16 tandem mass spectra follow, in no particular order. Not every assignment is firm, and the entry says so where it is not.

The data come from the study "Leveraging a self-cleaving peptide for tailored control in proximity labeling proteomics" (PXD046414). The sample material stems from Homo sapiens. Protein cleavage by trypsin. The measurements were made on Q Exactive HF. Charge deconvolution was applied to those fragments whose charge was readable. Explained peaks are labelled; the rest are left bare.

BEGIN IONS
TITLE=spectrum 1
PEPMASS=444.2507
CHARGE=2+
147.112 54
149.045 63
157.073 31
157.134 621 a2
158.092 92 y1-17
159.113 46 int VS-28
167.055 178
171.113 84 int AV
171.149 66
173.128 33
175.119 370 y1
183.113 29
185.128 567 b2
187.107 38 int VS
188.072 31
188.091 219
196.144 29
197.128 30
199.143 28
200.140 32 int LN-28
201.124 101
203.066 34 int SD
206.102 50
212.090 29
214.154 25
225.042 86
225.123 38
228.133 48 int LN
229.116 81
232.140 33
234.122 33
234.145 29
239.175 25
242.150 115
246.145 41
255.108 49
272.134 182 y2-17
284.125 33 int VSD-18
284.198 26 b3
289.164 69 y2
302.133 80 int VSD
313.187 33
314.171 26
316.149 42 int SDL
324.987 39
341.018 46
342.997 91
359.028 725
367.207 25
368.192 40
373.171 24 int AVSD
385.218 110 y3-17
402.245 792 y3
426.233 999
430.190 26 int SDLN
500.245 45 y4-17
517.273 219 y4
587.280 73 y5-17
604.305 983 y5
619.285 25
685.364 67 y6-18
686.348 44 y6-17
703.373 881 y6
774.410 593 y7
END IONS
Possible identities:
#1 LAVSDLNR | almost certain
Share of listed intensity explained: 63%; Bond coverage: 7 of 7; Protein match: Pyruvate carboxylase, mitochondrial (PC, P11498); Location: 1063-1070; Termini: one end was not made by the enzyme

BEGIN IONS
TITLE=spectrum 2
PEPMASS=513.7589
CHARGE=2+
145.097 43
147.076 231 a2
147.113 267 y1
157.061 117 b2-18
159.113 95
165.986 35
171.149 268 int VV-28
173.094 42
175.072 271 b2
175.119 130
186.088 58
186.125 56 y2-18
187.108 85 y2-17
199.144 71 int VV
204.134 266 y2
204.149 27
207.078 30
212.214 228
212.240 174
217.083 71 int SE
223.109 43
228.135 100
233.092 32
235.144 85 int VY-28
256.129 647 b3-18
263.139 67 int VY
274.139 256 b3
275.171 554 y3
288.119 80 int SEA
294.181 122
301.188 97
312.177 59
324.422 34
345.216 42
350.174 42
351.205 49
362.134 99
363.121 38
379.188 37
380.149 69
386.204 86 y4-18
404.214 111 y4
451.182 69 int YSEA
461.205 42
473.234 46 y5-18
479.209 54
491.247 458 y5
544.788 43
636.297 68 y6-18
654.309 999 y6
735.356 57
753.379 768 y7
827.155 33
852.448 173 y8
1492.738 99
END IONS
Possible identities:
#1 SSVVYSEAGK | almost certain
Share of listed intensity explained: 75%; Bond coverage: 8 of 9; Protein match: Nuclear receptor corepressor 1 (NCOR1, O75376); Location: 1896-1905; Termini: one end was not made by the enzyme

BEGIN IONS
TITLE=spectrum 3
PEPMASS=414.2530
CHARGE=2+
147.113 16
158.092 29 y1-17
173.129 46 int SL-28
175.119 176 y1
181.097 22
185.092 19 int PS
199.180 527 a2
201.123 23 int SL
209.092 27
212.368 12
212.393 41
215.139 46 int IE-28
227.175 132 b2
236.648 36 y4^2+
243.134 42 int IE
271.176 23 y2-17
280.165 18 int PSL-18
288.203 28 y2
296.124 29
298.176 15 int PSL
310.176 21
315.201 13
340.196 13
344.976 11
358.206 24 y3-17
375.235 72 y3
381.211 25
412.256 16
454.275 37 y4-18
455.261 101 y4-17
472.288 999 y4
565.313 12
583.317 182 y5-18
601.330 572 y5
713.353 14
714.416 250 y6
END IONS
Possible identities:
#1 IIEPSLR | almost certain
Share of listed intensity explained: 93%; Bond coverage: 6 of 6; Protein match: Ubiquitin-ribosomal protein eL40 fusion protein (UBA52, P62987); Location: 77-83; Termini: one end was not made by the enzyme

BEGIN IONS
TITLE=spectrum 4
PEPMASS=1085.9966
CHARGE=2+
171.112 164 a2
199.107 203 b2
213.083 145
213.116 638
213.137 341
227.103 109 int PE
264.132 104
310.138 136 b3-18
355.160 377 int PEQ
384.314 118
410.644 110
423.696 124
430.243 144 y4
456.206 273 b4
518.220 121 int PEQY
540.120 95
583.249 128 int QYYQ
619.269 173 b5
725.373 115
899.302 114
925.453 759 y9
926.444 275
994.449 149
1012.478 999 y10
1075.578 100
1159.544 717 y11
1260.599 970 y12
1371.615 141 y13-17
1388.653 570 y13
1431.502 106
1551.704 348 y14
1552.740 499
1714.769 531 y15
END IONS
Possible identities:
#1 TPEQYYQTFSPSSSHSPAR as its M+1 isotope | almost certain
Share of listed intensity explained: 69%; Bond coverage: 9 of 18; Protein match: Retinoic acid-induced protein 1 (RAI1, Q7Z5J4); Location: 330-348

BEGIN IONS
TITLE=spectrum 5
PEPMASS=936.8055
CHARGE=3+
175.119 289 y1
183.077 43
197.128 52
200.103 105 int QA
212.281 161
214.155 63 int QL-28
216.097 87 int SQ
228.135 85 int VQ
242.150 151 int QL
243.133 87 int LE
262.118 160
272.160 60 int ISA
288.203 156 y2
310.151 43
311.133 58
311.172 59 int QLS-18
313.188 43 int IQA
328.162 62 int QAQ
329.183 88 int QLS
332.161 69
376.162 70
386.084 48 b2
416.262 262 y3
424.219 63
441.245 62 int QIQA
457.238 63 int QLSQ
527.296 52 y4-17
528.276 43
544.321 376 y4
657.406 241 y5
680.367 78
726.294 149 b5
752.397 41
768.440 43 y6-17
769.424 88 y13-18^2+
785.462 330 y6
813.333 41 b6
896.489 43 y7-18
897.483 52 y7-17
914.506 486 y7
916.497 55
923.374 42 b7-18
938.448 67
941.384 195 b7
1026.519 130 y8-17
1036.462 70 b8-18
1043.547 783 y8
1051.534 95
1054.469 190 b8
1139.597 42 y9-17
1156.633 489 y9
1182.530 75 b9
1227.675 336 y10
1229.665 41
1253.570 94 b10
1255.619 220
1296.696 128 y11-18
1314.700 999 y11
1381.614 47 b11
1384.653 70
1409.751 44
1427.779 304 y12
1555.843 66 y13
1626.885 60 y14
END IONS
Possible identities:
#1 YC[+119.0041]VQLSQIQAQISALEEQLQQIR | about even

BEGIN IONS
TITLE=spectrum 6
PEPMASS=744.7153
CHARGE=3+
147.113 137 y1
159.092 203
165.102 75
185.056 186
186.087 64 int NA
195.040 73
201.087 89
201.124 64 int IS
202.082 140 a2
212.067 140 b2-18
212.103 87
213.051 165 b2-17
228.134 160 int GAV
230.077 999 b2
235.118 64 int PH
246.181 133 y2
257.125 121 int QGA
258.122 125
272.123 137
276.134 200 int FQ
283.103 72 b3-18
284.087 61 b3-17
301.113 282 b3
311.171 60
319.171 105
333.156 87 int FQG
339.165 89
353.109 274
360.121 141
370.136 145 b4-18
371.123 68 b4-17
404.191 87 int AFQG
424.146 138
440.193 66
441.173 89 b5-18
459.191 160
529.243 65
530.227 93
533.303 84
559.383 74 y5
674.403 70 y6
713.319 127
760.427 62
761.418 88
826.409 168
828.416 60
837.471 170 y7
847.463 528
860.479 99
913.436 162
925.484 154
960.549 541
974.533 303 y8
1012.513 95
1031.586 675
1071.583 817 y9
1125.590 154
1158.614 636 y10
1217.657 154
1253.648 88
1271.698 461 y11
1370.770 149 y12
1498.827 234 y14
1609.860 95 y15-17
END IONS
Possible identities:
#1 DNASAFQGAVISPHYDSLLVK | almost certain
Share of listed intensity explained: 54%; Bond coverage: 13 of 20; Protein match: Pyruvate carboxylase, mitochondrial (PC, P11498); Location: 408-428; Termini: one end was not made by the enzyme

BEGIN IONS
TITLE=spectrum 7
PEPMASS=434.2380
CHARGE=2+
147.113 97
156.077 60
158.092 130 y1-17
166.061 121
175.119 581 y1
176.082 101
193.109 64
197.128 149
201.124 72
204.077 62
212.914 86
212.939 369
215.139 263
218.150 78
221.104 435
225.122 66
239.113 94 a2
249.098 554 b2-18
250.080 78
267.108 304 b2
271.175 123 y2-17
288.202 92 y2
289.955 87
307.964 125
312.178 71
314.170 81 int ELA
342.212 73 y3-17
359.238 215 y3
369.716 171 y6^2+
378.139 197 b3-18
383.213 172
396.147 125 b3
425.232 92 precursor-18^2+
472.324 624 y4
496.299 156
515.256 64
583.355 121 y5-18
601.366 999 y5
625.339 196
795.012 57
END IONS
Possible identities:
#1 EHELALR | almost certain
Share of listed intensity explained: 60%; Bond coverage: 6 of 6; Protein match: Keratin, type I cytoskeletal 16 (KRT16, P08779); Location: 207-213; Termini: one end was not made by the enzyme

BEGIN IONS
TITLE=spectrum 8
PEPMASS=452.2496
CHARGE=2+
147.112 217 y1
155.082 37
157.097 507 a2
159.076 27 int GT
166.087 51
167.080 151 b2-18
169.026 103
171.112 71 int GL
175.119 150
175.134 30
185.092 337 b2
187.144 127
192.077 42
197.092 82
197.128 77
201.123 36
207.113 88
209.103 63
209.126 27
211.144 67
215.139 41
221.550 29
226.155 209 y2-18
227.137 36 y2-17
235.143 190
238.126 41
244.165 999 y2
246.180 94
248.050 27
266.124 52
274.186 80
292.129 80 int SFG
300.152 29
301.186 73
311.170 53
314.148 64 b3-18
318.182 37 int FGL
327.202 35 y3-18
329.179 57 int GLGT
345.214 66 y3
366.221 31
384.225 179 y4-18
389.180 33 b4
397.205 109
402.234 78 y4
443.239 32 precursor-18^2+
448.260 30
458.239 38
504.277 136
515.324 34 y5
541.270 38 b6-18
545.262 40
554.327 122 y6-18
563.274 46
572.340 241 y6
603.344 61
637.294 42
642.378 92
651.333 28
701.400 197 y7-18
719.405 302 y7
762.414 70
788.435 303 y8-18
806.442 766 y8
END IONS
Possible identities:
#1 PSFGLGTPK | almost certain
Share of listed intensity explained: 68%; Bond coverage: 8 of 8; Protein match: Histone-lysine N-methyltransferase 2D (KMT2D, O14686); Location: 1797-1805

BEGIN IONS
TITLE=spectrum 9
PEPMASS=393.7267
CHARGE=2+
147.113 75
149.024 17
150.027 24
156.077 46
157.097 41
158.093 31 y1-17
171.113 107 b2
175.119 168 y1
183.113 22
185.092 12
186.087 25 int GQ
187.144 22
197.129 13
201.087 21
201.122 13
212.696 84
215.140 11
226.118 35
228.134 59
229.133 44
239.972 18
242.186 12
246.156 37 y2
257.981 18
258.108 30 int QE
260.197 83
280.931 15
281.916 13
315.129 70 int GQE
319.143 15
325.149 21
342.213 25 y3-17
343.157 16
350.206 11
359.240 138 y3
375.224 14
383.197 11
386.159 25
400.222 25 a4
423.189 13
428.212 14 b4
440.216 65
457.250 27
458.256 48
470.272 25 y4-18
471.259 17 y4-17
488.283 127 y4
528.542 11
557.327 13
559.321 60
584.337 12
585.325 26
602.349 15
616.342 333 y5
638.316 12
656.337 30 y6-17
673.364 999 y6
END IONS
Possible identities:
#1 LGQELAR | almost certain
Share of listed intensity explained: 66%; Bond coverage: 6 of 6; Protein match: Integrator complex subunit 1 (INTS1, Q8N201); Location: 1384-1390; Termini: one end was not made by the enzyme

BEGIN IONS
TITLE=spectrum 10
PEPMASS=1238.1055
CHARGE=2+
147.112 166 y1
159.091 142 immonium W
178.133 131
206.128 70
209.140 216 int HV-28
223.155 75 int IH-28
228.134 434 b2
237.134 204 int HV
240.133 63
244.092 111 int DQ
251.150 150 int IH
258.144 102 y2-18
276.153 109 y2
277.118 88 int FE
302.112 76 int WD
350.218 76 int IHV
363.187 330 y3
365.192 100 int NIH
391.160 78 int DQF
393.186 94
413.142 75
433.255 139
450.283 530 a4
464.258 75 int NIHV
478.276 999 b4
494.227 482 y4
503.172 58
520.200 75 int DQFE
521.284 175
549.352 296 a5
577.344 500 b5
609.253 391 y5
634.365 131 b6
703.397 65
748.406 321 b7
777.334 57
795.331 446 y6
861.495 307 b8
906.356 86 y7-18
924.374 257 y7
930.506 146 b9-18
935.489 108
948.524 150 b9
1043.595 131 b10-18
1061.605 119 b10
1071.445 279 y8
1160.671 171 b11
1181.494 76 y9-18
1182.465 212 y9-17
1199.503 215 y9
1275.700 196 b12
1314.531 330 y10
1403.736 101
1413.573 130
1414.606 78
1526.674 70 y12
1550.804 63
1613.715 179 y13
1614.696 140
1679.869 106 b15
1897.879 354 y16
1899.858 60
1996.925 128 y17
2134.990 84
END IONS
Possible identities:
#1 LNIHVGNISLVDQFEWDMSEK as its M+1 isotope | almost certain
Share of listed intensity explained: 86%; Bond coverage: 18 of 20; Protein match: SWI/SNF-related matrix-associated actin-dependent regulator of chromatin subfamily B member 1 (SMARCB1, Q12824); Location: 266-286

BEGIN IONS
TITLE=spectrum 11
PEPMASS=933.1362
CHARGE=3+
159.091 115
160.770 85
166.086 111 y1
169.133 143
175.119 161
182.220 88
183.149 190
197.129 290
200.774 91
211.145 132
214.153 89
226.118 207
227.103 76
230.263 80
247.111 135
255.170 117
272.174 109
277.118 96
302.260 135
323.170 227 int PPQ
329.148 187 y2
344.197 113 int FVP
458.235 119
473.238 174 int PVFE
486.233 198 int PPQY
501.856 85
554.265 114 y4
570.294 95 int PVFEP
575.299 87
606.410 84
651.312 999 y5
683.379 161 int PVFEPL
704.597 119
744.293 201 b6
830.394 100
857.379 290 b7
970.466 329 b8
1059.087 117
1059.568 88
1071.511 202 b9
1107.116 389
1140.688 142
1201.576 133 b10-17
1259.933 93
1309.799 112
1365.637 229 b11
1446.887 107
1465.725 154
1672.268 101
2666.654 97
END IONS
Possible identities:
#1 YAQDEHLITFFVPVFEPLPPQYF | highly likely
Share of listed intensity explained: 46%; Bond coverage: 9 of 22; Protein match: U5 small nuclear ribonucleoprotein 200 kDa helicase (SNRNP200, O75643); Location: 1245-1267; Termini: one end was not made by the enzyme

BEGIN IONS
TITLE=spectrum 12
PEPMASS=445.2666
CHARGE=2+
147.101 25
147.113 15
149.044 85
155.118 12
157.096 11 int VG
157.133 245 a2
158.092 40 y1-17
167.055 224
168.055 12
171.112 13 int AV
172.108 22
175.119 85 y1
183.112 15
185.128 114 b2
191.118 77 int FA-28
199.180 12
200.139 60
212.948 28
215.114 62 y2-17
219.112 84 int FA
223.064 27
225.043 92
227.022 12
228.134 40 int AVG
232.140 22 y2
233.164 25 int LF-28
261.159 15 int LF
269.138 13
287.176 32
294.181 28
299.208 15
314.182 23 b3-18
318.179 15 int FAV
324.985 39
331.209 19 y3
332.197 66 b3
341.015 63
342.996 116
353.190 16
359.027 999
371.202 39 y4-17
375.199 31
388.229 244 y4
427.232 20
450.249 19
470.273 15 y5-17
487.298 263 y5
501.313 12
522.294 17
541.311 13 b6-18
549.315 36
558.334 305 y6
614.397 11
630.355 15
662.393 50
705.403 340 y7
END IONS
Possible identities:
#1 ALFAVGVGR | almost certain
Share of listed intensity explained: 50%; Bond coverage: 7 of 8; Protein match: Histone-lysine N-methyltransferase 2D (KMT2D, O14686); Location: 1788-1796

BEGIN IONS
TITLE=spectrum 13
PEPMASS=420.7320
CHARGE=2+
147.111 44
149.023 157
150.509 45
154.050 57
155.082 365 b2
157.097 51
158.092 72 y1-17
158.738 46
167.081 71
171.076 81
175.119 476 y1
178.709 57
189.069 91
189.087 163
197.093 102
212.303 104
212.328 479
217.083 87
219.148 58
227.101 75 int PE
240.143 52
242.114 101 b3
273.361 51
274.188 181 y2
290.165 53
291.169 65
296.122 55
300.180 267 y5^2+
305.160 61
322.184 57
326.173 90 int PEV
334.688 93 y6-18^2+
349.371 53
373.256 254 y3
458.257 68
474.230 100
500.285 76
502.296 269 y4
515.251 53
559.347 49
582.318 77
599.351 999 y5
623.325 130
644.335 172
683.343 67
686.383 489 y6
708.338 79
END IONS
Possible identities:
#1 GPSPEVVR | almost certain
Share of listed intensity explained: 55%; Bond coverage: 6 of 7; Protein match: Pyruvate carboxylase, mitochondrial (PC, P11498); Location: 140-147; Termini: one end was not made by the enzyme

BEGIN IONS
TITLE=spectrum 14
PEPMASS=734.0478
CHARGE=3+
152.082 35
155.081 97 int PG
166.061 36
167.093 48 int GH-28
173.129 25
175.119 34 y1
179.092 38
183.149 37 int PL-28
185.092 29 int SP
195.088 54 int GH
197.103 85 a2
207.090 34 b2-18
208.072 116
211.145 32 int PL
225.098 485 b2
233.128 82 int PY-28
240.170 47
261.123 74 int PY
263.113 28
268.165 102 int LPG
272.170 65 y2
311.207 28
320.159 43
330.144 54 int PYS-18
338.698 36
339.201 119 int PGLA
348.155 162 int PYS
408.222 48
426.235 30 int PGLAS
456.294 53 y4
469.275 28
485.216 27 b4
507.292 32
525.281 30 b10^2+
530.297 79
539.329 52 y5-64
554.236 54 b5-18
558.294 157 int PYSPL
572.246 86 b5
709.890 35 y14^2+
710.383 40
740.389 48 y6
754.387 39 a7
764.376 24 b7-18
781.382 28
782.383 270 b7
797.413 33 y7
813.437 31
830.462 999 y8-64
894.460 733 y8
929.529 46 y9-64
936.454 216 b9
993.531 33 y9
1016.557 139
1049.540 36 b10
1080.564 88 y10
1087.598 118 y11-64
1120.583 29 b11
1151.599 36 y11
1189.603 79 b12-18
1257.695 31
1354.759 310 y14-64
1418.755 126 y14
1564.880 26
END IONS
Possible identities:
#1 SHPYSPLPGLASVPGHM[Oxidation]ALPR | almost certain
Share of listed intensity explained: 85%; Bond coverage: 14 of 20; Protein match: Fos-related antigen 2 (FOSL2, P15408); Location: 79-99

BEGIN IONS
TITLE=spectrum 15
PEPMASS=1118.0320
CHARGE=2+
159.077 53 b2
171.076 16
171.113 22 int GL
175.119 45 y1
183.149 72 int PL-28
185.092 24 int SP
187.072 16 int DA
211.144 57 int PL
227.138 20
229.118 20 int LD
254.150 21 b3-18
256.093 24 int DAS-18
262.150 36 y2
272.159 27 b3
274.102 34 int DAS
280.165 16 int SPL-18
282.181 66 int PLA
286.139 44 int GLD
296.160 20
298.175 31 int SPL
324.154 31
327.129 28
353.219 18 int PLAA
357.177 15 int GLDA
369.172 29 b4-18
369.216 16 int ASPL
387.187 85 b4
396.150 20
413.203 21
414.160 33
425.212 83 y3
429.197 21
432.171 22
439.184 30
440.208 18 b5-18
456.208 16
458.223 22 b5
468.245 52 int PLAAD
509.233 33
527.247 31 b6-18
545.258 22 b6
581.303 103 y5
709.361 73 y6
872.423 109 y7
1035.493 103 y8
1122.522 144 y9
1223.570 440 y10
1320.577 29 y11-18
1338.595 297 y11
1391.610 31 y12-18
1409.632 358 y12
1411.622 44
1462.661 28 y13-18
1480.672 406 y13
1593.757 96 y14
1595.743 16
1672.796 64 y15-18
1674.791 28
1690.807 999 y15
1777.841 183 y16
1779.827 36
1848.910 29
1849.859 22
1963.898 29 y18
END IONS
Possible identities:
#1 TGLDASPLAADTSYYQGVYSR | almost certain
Share of listed intensity explained: 90%; Bond coverage: 18 of 20; Protein match: Hepatocyte nuclear factor 3-beta (FOXA2, Q9Y261); Location: 431-451

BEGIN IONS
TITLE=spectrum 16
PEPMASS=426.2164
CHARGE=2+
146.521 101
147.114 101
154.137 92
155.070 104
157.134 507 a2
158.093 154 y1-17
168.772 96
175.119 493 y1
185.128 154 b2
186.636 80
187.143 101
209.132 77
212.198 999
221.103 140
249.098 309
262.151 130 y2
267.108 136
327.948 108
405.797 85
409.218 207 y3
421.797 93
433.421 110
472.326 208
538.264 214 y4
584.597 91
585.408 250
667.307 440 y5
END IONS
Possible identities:
#1 ALEEFSR | almost certain
Share of listed intensity explained: 41%; Bond coverage: 5 of 6; Protein match: SWI/SNF complex subunit SMARCC1 (SMARCC1, Q92922); Location: 718-724; Termini: one end was not made by the enzyme